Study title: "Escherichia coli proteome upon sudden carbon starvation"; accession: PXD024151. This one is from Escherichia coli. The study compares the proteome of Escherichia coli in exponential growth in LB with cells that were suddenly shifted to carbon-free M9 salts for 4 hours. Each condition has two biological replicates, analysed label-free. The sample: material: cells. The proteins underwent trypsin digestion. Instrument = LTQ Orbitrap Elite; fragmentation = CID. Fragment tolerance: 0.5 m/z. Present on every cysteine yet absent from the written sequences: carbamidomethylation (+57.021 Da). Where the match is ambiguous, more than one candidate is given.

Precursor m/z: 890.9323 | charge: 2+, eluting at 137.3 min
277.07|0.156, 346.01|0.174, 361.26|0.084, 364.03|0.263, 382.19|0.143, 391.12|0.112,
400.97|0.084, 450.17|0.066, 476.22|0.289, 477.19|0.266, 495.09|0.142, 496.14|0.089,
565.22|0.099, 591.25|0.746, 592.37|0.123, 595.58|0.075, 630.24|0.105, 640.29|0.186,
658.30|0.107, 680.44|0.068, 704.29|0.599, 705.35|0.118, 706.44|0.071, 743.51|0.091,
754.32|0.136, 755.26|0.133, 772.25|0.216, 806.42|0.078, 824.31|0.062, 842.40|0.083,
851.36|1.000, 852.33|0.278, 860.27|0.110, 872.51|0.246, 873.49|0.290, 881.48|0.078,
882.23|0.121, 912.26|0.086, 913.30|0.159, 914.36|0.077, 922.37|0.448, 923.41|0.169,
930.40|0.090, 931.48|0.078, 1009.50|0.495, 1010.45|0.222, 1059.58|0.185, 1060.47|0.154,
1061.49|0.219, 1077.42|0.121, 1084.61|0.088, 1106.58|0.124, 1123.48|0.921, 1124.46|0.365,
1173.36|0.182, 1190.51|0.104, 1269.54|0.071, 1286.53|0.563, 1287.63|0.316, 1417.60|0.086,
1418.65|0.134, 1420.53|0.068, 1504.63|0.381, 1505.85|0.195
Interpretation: LYSMYNSAFLDDLTK
Posterior probability: 99%
Mods: none | Monoisotopic mass: 1779.8389 Da | Mass error: +6.2 ppm | Matched intensity: 73% | Protein match: Probable diguanylate cyclase DgcI (dgcI, Q8X6V3) | Location: 288-302 | Protein's organism: Escherichia coli | Precursor neutral mass: 1779.850 Da | Order not fixed by the main ion series: L1-Y2, L13-K15
Annotated peaks: 277.07 -> b2+; 346.01 -> b3-H2O+; 361.26 -> y3+; 364.03 -> b3+; 476.22 -> y4+; 495.09 -> b4+; 591.25 -> y5+; 592.37 -> y5+ M+1; 630.24 -> a5+; 640.29 -> b5-H2O+; 658.30 -> b5+; 704.29 -> y6+; 705.35 -> y6+ M+1; 754.32 -> b6-H2O+; 772.25 -> b6+; 851.36 -> y7+; 852.33 -> y7+ M+1; 912.26 -> b8-H2O+; 913.30 -> b8-NH3+; 914.36 -> b8-NH3+ M+1; 922.37 -> y8+; 923.41 -> y8+ M+1; 930.40 -> b8+; 1009.50 -> y9+; 1010.45 -> y9+ M+1; 1077.42 -> b9+; 1123.48 -> y10+; 1124.46 -> y10+ M+1; 1173.36 -> b10-NH3+; 1190.51 -> b10+; 1269.54 -> y11-NH3+; 1286.53 -> y11+; 1287.63 -> y11+ M+1; 1417.60 -> y12+; 1420.53 -> b12+; 1504.63 -> y13+